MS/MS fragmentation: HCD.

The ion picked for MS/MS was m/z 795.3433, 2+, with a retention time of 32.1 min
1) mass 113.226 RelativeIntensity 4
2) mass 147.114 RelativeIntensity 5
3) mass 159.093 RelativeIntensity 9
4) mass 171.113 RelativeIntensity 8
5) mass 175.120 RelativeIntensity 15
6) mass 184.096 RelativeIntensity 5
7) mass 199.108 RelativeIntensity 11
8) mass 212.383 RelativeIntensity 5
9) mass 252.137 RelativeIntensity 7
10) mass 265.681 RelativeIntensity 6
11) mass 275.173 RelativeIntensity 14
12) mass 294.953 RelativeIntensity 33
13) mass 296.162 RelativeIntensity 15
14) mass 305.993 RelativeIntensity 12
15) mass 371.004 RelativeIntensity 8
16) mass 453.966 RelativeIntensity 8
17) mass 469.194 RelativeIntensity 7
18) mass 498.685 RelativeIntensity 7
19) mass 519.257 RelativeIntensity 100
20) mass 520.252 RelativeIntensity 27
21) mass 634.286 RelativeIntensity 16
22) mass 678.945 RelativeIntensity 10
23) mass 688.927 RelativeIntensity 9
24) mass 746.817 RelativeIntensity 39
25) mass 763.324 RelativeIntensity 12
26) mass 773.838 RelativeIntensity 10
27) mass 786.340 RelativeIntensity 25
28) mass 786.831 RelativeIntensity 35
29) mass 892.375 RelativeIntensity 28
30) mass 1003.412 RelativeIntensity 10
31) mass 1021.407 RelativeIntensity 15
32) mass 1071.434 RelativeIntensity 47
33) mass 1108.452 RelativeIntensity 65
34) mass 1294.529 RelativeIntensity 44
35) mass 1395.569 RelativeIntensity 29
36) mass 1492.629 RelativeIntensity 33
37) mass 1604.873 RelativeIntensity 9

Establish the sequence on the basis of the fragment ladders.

The neutral mass calculated from the precursor m/z 795.3433 and charge 2+ is 1588.672 Da.

The y series goes from the C-terminus, and its starting value is water plus a proton (19.018):
y1 175.120: +156.102 = R
y 519.257: +344.137 = residues not identified by this step
y 634.286: +115.029 = D
y 763.324: +129.038 = E
y 892.375: +129.051 = E
y 1021.407: +129.032 = E
y 1108.452: +87.045 = S
y 1294.529: +186.077 = W
y 1395.569: +101.040 = T
y 1492.629: +97.060 = P
Difference between MH+ and the last y ion: 97.05 = P

The b ions, taken from the N-terminus, build up from a proton (1.007):
b 296.162: +295.155 = residues not identified by this step
b 1071.434: +775.272 = residues not identified by this step

Reading, N- to C-terminus: PPTWSEEED[344.137]R (unresolved stretches are given as masses).

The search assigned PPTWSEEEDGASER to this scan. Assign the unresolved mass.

The gap of 344.137 is GASE, calculated 344.133.
Peptide mass: 1588.664 Da (calculated).

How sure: very strong
Fragment assignments: 159.093 = Imm-W, 171.113 = int. PT-CO, 175.120 = y1, 199.108 = int. PT, 296.162 = b3, 519.257 = y5, 634.286 = y6, 746.817 = y13²⁺, 763.324 = y7, 786.340 = p-H2O²⁺, 786.831 = p-NH3²⁺, 892.375 = y8, 1003.412 = y9-H2O, 1021.407 = y9, 1071.434 = b9, 1108.452 = y10, 1294.529 = y11, 1395.569 = y12, 1492.629 = y13